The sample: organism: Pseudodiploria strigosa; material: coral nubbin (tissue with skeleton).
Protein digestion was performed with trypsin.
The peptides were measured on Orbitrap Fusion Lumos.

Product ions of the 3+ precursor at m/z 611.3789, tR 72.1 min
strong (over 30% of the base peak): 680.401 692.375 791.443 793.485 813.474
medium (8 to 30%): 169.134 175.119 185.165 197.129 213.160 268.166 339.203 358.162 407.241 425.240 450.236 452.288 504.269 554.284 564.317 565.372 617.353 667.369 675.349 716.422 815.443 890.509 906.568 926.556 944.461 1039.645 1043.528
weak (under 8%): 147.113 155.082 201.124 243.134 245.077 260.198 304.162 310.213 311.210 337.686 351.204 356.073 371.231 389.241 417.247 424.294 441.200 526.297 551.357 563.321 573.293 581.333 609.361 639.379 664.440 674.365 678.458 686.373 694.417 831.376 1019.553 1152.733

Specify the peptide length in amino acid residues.
Residue count: 17.

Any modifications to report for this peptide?
No.

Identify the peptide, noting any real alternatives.
ILDPGLAILLPVIDEIK
Match probability: 99%

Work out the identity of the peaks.
y1 at 147.113, y2 at 260.198, int(PGL) at 268.166, int(LPV) at 310.213, int(PGLA) at 339.203, int(IDE) at 358.162, y3-H2O at 371.231, y3 at 389.241, y7^2 at 407.241, int(PVID) at 425.240, int(PGLAI) at 452.288, y4 at 504.269, int(PVIDE) at 554.284, int(PGLAIL) at 565.372, b6 at 609.361, y5 at 617.353, int(PVIDEI) at 667.369, b7 at 680.401, y6 at 716.422, b8 at 793.485, y7 at 813.474, b9 at 906.568, y8 at 926.556, y9 at 1039.645, y10 at 1152.733

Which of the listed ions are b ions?
b6, b7, b8 and b9.

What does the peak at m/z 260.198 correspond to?
Identity of m/z 260.198: y2 - the last 2 residues (IK), charge 1+.

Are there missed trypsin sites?
Zero.